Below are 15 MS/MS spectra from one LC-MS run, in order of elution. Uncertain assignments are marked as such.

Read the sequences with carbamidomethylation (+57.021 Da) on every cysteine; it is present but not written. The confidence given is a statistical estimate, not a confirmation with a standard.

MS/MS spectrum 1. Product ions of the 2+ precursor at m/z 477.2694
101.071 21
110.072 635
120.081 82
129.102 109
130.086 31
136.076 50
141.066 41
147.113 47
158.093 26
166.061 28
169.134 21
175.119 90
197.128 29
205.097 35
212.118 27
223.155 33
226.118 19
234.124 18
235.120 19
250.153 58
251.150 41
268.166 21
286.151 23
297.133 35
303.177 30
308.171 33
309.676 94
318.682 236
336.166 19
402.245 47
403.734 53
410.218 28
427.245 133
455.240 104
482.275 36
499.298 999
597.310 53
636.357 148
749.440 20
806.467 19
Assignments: 175.119 y1, 303.177 y3, 402.245 y4, 499.298 y5, 250.153 y5++, 636.357 y6, 318.682 y6++, 749.440 y7, 806.467 y8, 403.734 y8++, 205.097 b2, 455.240 b4, 158.093 y1-NH3, 286.151 y3-NH3, 482.275 y5-NH3, 427.245 a4, 169.134 int(PV-CO), 197.128 int(PV), 223.155 int(IH-CO), 235.120 int(HP), 251.150 int(IH), 268.166 int(PVA), 308.171 int(GIH), 110.072 imm H, 120.081 imm F
ID: FGIHPVAGR, probability 0.99
Mass error: -0.0 ppm | Observed mass: 952.524 Da

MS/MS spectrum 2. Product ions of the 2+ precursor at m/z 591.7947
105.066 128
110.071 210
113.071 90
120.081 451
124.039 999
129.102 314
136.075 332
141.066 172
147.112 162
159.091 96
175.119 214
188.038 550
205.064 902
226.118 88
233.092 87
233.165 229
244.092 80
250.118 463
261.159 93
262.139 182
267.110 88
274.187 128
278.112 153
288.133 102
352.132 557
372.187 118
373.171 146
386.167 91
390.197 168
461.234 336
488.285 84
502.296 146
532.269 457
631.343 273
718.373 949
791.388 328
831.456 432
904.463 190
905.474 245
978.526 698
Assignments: 147.112 y1, 262.139 y2, 390.197 y3, 461.234 y4, 532.269 y5, 631.343 y6, 718.373 y7, 831.456 y8, 978.526 y9, 205.064 b2, 352.132 b3, 129.102 y1-H2O, 372.187 y3-H2O, 373.171 y3-NH3, 141.066 b2-CH4SO, 288.133 b3-CH4SO, 233.165 int(FL-CO), 244.092 int(QD), 261.159 int(FL), 386.167 int(AAQD), 120.081 imm F
ID: GM(ox)FLSVAAQDK, probability 0.99
Mass error: -0.2 ppm | Observed mass: 1181.575 Da

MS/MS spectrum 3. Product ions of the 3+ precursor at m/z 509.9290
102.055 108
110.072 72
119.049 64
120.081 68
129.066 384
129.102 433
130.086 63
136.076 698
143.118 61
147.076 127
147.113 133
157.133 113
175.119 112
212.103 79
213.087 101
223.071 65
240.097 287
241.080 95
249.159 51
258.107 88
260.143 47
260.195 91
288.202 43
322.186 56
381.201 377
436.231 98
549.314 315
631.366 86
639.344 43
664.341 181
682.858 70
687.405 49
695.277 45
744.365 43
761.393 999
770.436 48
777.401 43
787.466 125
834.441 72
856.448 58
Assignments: 147.113 y1, 260.195 y2, 639.344 y11++, 682.858 y12++, 129.102 y1-H2O, 130.086 y1-NH3, 102.055 imm E, 136.076 imm Y
ID: YSSNTDKEMLVLK, probability 0.90
Mass error: +0.1 ppm | Observed mass: 1526.765 Da
Likely interfering peptide: EQPDLNFR, charge 2, m/z 509.75; its peaks: 175.119 y1, 258.107 b2, 322.186 y2, 436.231 y3, 549.314 y4, 664.341 y5, 761.393 y6

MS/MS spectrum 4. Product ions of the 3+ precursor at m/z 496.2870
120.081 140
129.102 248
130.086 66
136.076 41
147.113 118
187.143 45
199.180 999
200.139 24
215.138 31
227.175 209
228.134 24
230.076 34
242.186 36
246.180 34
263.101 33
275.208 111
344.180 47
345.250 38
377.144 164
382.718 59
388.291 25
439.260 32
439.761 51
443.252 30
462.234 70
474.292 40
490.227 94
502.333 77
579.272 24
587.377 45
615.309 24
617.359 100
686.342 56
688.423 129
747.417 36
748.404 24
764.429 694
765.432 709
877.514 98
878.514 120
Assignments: 147.113 y1, 246.180 y2, 345.250 y3, 474.292 y4, 587.377 y5, 688.423 y6, 242.186 b2, 615.309 b6, 686.342 b7, 129.102 y1-H2O, 130.086 y1-NH3
ID: IKNSGDALTLEVVK, probability 0.90
Mass error: -0.7 ppm | Observed mass: 1485.839 Da

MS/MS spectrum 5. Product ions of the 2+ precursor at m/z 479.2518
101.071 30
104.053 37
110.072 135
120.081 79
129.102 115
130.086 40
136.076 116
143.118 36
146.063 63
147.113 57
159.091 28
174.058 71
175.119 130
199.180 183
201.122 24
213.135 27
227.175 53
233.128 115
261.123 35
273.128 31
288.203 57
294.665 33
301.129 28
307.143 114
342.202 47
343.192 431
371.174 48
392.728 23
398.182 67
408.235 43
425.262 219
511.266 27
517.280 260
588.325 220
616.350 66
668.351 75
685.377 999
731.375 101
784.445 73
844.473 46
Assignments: 175.119 y1, 288.203 y2, 425.262 y3, 588.325 y4, 294.665 y4++, 685.377 y5, 343.192 y5++, 784.445 y6, 392.728 y6++, 174.058 b1, 273.128 b2, 408.235 y3-NH3, 668.351 y5-NH3, 146.063 a1, 233.128 int(PY-CO), 261.123 int(PY), 301.129 int(YH), 398.182 int(PYH), 511.266 int(PYHI), 104.053 imm M, 110.072 imm H, 136.076 imm Y
ID: (ac)-MVPYHIR, probability 0.99
Mass error: -1.2 ppm | Observed mass: 956.489 Da
Likely interfering peptide: ILDVPLCK, charge 2, m/z 479.28; its peaks: 147.113 y1, 227.175 b2, 307.143 y2, 342.202 b3, 517.280 y4, 616.350 y5, 731.375 y6

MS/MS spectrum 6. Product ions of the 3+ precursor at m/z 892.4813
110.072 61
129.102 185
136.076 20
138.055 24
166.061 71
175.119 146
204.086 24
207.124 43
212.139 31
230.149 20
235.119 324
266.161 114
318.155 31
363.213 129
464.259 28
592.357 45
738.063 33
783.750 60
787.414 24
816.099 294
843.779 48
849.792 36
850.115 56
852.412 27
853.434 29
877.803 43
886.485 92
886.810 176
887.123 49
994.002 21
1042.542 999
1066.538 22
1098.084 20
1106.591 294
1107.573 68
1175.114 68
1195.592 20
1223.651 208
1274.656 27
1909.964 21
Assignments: 175.119 y1, 852.412 y7, 1066.538 y9, 1195.592 y10, 994.002 y16++, 1042.542 y17++, 1106.591 y18++, 1175.114 y19++, 783.750 y19+++, 1223.651 y20++, 816.099 y20+++, 230.149 b2, 464.259 b4, 592.357 b5, 1098.084 y18-NH3++, 212.139 b2-H2O, 886.485 parent-H2O+++, 886.810 parent-NH3+++, 207.124 int(PH-CO), 235.119 int(PH), 266.161 int(HK), 363.213 int(PHK), 110.072 imm H, 136.076 imm Y
ID: KTPHKPFLLFRDETLTYAQVDR, probability 0.90
Mass error: -0.4 ppm | Observed mass: 2674.422 Da

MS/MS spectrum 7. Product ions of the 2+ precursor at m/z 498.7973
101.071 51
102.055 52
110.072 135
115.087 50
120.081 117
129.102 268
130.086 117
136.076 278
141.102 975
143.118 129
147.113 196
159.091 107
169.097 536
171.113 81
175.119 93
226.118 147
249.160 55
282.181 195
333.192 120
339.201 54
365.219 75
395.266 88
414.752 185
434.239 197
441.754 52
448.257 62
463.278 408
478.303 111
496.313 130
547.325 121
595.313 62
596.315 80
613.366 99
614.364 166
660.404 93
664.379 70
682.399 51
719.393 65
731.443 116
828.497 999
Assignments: 147.113 y1, 333.192 y2, 434.239 y3, 547.325 y4, 660.404 y5, 731.443 y6, 828.497 y7, 414.752 y7++, 463.278 y8++, 169.097 b2, 129.102 y1-H2O, 130.086 y1-NH3, 141.102 a2, 282.181 int(PAI), 395.266 int(PAIL), 496.313 int(PAILT), 159.091 imm W
ID: APPAILTWK, probability 0.99
Mass error: -0.4 ppm | Observed mass: 995.580 Da

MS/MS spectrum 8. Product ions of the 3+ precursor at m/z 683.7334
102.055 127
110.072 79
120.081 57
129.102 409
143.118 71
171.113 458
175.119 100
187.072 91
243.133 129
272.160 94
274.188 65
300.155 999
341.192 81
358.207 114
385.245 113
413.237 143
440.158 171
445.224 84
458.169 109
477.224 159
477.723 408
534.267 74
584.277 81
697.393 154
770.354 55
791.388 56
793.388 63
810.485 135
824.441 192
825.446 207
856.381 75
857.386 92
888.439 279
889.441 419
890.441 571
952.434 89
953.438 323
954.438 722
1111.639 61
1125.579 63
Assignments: 358.207 y3, 1111.639 y10, 825.446 b7, 413.237 b7++, 129.102 y1-H2O, 110.072 imm H, 120.081 imm F
ID: IKFADIHIIGDINIKPNK, probability 0.60 / other, probability 0.40
Observed mass: 2048.178 Da

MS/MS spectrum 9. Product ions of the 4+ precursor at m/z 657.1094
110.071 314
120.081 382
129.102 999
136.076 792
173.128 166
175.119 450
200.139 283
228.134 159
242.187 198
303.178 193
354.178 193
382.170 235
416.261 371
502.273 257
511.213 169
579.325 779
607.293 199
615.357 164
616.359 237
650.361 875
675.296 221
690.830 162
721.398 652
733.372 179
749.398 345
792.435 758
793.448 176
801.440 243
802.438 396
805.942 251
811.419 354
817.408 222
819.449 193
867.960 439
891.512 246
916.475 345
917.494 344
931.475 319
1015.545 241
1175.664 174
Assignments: 175.119 y1, 303.178 y2, 416.261 y3, 579.325 y4, 650.361 y5, 721.398 y6, 792.435 y7, 891.512 y8, 749.398 y15++, 805.942 y16++, 242.187 b2, 817.408 b7, 916.475 b8, 1015.545 b9, 811.419 b16++, 867.960 b17++, 917.494 b18++, 675.296 int(PEYDAV), 110.071 imm H, 136.076 imm Y
ID: LKPEYDAVVIGAGHNGLVAAAYLQR, probability 0.98
Mass error: +0.4 ppm | Observed mass: 2624.408 Da

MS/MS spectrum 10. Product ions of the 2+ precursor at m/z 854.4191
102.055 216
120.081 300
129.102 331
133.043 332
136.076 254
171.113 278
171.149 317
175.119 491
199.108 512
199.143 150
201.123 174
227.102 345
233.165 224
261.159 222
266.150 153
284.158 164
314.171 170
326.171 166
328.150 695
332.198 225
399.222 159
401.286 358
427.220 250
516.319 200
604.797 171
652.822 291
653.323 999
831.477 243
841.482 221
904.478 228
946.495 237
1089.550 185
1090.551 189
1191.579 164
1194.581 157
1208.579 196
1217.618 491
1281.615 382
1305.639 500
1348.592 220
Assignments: 175.119 y1, 401.286 y3, 516.319 y4, 831.477 y7, 946.495 y8, 1194.581 y10, 1281.615 y11, 199.108 b2, 328.150 b3, 427.220 b4, 1217.618 y11-CH4SO, 171.113 a2, 399.222 a4, 326.171 int(PEV), 102.055 imm E
ID: TPEVSTM(ox)DAMLDLIR, probability 0.99
Mass error: +1.0 ppm | Observed mass: 1706.824 Da

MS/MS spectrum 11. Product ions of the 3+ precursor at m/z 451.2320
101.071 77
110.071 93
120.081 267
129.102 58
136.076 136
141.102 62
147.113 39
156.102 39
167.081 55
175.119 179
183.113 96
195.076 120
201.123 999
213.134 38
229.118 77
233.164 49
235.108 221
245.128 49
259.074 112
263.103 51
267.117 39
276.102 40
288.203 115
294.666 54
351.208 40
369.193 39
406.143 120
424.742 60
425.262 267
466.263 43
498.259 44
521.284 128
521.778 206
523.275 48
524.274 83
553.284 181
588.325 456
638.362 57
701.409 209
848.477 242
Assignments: 175.119 y1, 288.203 y2, 425.262 y3, 213.134 y3++, 588.325 y4, 294.666 y4++, 701.409 y5, 351.208 y5++, 848.477 y6, 424.742 y6++, 498.259 y7++, 229.118 b2, 466.263 y7-CH4SO++, 201.123 a2, 276.102 int(QM(ox)), 101.071 imm Q, 110.071 imm H, 120.081 imm F, 136.076 imm Y
ID: DLQM(ox)FLYHLR, probability 0.99
Mass error: -0.9 ppm | Observed mass: 1350.674 Da

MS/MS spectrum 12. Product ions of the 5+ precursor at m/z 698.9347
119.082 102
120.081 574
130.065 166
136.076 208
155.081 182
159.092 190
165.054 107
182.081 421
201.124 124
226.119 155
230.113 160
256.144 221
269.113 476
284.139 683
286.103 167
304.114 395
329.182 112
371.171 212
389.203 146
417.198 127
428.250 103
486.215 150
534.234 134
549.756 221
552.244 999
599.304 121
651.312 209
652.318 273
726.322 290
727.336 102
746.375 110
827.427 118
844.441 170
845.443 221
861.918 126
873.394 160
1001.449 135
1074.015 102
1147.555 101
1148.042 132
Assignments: 726.322 y6, 873.394 y7, 1001.449 y9, 549.756 y10++, 746.375 y20+++, 230.113 b2, 727.336 b7, 1074.015 b19++, 1147.555 b20++, 226.119 int(PGA), 120.081 imm F, 136.076 imm Y
ID: TQDLDPGHNYIFGFHPHGIFVPGAFGNFCTK, probability 0.90
Mass error: +0.5 ppm | Observed mass: 3489.637 Da
Likely interfering peptide: STDISLQVPWSY, charge 2, m/z 698.34; its peaks: 182.081 y1, 269.113 y2, 304.114 b3, 417.198 b4, 552.244 y4, 651.312 y5, 844.441 b8

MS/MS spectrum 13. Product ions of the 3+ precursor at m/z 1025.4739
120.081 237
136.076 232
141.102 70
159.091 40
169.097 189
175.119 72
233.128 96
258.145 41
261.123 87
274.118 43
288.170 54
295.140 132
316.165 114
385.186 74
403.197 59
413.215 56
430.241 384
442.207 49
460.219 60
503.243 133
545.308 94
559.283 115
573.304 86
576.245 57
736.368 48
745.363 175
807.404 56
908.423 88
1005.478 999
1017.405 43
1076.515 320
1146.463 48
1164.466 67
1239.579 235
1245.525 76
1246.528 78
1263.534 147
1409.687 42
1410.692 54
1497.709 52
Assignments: 175.119 y1, 430.241 y4, 559.283 y5, 745.363 y6, 908.423 y7, 1005.478 y8, 503.243 y8++, 1076.515 y9, 1239.579 y10, 1409.687 y12, 1017.405 b9, 1164.466 b10, 1263.534 b11, 316.165 y3-NH3, 413.215 y4-NH3, 1146.463 b10-H2O, 1245.525 b11-H2O, 258.145 a3, 141.102 int(PA-CO), 169.097 int(PA), 233.128 int(PY-CO), 261.123 int(PY), 403.197 int(PAFS), 460.219 int(PAFSG), 573.304 int(PAFSGL), 576.245 int(PYWE), 120.081 imm F, 136.076 imm Y, 159.091 imm W, 1246.528 b11-H2O isotope, 1410.692 y12 isotope
ID: EVGTSYGCYFVPAFSGLYAPYWEPSAR, probability 0.90
Mass error: +1.4 ppm | Observed mass: 3073.400 Da

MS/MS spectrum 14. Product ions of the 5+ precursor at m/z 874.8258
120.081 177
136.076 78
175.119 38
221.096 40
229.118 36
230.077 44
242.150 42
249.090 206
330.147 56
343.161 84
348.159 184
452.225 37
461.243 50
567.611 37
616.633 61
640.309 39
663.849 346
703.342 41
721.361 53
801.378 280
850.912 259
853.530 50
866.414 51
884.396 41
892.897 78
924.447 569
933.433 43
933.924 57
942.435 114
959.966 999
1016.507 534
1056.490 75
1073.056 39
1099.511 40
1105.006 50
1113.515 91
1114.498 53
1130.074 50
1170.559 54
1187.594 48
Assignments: 175.119 y1, 452.225 y3, 663.849 y10++, 721.361 y11++, 801.378 y12++, 850.912 y13++, 567.611 y13+++, 924.447 y14++, 616.633 y14+++, 959.966 y15++, 640.309 y15+++, 1016.507 y16++, 1073.056 y17++, 1130.074 y18++, 1187.594 y19++, 249.090 b2, 348.159 b3, 461.243 b4, 703.342 b6, 866.414 b7, 892.897 b14++, 942.435 b15++, 1056.490 b17++, 1113.515 b18++, 330.147 b3-H2O, 933.433 b15-H2O++, 933.924 b15-NH3++, 1105.006 b18-NH3++, 221.096 a2, 229.118 int(EV), 230.077 int(DN), 242.150 int(LQ), 343.161 int(LDN), 120.081 imm F, 136.076 imm Y
ID: M(ox)TVLQNYFEQNRDEVLDNLLAFVCDIRPEIHENYR, probability 0.99
Mass error: +0.7 ppm | Observed mass: 4369.093 Da

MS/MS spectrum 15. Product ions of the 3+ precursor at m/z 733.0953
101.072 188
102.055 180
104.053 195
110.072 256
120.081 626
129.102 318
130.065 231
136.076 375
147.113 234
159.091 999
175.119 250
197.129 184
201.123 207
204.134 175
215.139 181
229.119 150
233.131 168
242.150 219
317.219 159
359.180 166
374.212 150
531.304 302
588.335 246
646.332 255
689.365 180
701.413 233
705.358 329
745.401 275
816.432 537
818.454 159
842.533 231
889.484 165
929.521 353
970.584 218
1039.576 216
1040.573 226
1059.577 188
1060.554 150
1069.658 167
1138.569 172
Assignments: 147.113 y1, 204.134 y2, 317.219 y3, 842.533 y8, 970.584 y9, 1069.658 y10, 215.139 b2, 129.102 y1-H2O, 197.129 b2-H2O, 101.072 imm Q, 104.053 imm M, 159.091 imm W
ID: LTVTSPVLMWVQALDLILGK, probability 0.90
Mass error: +2.2 ppm | Observed mass: 2196.264 Da

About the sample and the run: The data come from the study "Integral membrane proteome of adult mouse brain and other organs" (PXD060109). Derived from Mus musculus. Recorded for this sample: genotype: wild type; material: kidney; extract: integral membrane fraction (carbonate-extracted); time: adult. Protease used: trypsin.